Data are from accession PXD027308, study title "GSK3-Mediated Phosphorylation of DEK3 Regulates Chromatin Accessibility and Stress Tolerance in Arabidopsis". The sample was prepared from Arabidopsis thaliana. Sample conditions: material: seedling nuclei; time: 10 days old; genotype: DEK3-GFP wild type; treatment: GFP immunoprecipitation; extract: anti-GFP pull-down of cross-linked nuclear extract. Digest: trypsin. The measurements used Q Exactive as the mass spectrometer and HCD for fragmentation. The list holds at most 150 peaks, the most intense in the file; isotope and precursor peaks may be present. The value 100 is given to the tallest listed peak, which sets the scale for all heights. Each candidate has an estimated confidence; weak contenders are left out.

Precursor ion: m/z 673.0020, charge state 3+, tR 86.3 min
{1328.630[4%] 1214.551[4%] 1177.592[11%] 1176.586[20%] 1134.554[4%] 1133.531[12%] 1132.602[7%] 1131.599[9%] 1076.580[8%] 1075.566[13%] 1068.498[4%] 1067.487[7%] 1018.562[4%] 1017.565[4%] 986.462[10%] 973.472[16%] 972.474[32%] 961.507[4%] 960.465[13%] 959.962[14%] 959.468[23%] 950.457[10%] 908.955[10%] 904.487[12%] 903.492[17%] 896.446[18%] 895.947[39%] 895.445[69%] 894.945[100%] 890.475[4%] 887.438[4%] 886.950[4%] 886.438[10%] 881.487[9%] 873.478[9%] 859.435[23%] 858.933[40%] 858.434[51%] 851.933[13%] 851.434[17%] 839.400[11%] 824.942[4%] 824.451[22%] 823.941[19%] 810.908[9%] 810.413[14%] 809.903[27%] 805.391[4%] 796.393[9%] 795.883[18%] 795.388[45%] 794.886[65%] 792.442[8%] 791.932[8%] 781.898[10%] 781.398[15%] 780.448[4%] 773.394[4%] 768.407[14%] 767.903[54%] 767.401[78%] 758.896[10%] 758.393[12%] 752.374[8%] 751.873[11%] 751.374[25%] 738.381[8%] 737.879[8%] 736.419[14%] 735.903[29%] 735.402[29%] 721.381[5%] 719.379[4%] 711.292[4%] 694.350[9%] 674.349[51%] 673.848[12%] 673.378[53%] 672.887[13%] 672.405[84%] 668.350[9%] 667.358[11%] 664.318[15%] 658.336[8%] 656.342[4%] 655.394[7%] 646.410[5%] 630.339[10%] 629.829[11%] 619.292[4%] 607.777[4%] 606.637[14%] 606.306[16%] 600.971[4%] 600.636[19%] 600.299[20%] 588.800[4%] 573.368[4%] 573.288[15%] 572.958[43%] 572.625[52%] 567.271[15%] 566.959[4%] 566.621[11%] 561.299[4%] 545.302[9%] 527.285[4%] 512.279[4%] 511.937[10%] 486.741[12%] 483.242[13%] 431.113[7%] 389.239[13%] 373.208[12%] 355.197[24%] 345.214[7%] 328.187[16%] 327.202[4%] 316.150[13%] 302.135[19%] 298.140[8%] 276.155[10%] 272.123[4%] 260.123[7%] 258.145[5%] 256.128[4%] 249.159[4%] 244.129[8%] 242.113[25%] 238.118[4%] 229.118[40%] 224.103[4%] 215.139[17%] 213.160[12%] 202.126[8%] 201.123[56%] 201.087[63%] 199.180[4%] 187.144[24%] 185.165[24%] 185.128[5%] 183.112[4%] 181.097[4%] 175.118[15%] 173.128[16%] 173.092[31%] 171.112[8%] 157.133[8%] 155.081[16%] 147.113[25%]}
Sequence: AETPGSGAGISSEHYAILEK 99%
Modifications: none | Precursor error: +2.1 ppm | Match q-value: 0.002 | Precursor neutral mass: 2015.984 Da | Order not fixed by the main ion series: A1-E2, G7-I10, S11-E13, Y15-I17
Peaks accounted for: 201.087 b2+, 572.625 y17+++, 858.434 y17++, 572.958 y17+++ iso1, 858.933 y17++ iso1, 173.092 a2+, 809.903 y16++, 147.113 y1+, 242.113 PGS internal, 859.435 y17++ iso2, 1176.586 y10+, 302.135 b3+, 606.306 y18+++, 573.288 y17+++ iso2, 781.398 y15++, 606.637 y18+++ iso1, 736.419 y6+, 389.239 y3+, 1177.592 y10+ iso1, 908.955 y18++, 276.155 y2+, 781.898 y15++ iso1, 873.478 y7+, 737.879 y14++, 738.381 y14++ iso1, 258.145 y2-H2O+, 256.128 TPG internal, 238.118 TPG-H2O internal, 588.800 y10++, 224.103 PGS-H2O internal